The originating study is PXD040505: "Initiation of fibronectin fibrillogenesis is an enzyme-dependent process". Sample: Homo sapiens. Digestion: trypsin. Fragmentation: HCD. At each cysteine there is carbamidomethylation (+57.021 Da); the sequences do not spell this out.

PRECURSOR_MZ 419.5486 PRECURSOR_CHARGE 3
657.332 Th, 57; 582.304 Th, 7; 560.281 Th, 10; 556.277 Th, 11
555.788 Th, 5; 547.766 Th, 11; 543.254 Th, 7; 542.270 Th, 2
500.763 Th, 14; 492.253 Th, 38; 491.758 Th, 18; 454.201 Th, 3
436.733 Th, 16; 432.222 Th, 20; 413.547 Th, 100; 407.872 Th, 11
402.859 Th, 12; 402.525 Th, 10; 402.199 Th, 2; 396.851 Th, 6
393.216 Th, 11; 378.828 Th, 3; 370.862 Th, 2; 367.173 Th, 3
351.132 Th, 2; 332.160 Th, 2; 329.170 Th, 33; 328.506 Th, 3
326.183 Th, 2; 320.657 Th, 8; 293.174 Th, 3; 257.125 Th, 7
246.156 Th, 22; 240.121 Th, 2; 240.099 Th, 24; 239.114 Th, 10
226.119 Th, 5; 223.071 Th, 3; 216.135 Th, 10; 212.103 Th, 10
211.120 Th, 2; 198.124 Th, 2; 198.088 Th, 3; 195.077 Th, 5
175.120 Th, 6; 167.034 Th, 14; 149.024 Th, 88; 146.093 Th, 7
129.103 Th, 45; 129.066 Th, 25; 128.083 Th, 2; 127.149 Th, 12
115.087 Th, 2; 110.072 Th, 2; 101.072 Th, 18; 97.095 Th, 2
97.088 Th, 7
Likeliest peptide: QQQSKPQGEAR (secure)
Error: -2.3 ppm
Intensity explained: 61%
Backbone bonds with an ion: 8 of 10
Taxon: Homo sapiens
Precursor neutral mass: 1255.624 Da
Fragment annotation: 175.12 (y1); 246.16 (y2); 432.22 (y4); 560.28 (y5); 657.33 (y6); 329.17 (y6(2+)); 393.22 (y7(2+)); 436.73 (y8(2+)); 500.76 (y9(2+)); 257.13 (b2); 542.27 (y5-18); 543.25 (y5-17); 320.66 (y6-17(2+)); 491.76 (y9-18(2+)); 492.25 (y9-17(2+)); 555.79 (y10-18(2+)); 556.28 (y10-17(2+)); 239.11 (b2-18); 240.10 (b2-17); 367.17 (b3-18); 454.20 (b4-18); 582.30 (b5-18); 101.07 (a1); 413.55 (precursor-18(3+)); 198.12 (internal PQ-28); 216.14 (internal SK); 226.12 (internal PQ)